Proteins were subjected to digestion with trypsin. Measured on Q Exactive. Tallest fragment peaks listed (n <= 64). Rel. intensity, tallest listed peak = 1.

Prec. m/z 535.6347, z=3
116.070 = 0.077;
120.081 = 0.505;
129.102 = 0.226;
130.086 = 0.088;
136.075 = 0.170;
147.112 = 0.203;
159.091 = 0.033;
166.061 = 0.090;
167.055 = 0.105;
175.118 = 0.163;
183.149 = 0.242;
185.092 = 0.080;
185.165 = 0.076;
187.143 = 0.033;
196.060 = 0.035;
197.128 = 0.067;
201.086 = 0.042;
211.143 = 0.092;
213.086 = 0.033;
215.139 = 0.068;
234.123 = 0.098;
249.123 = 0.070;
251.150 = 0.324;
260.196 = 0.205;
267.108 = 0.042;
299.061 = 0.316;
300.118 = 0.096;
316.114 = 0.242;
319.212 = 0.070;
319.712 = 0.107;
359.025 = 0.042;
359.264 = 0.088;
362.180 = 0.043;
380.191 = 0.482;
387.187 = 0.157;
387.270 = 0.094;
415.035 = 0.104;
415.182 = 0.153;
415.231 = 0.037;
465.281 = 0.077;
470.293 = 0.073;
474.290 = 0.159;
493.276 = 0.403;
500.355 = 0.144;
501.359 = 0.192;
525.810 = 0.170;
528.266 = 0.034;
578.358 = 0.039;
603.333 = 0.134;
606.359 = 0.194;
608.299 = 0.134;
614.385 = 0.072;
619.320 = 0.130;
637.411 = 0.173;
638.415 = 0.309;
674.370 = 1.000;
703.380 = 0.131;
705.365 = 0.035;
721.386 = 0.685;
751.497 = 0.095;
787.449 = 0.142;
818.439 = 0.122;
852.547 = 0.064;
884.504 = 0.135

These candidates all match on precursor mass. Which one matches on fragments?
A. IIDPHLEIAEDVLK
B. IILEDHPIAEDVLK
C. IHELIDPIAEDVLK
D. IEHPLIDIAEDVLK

Candidate C. Counting the matched b and y ions gives 8 for A, 10 for B, 14 for C and 9 for D.

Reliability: confident, 99%
Ion assignments: {"y6": 674.37, "b6": 721.39, "b3": 380.19, "b4": 493.28, "b2": 251.15, "internal-AED": 316.11, "internal-PI-CO": 183.15, "y1-H2O": 129.10, "y2": 260.20, "y1": 147.11, "b5": 606.36, "y4": 474.29, "internal-AEDV": 415.18, "y7": 787.45, "y8": 884.50, "y5": 603.33, "b6-H2O": 703.38, "b7": 818.44, "internal-PI": 211.14, "y3": 359.26, "y1-NH3": 130.09, "internal-DP-CO": 185.09, "a4": 465.28, "b3-H2O": 362.18, "internal-HE": 267.11, "internal-AE": 201.09, "internal-DP": 213.09}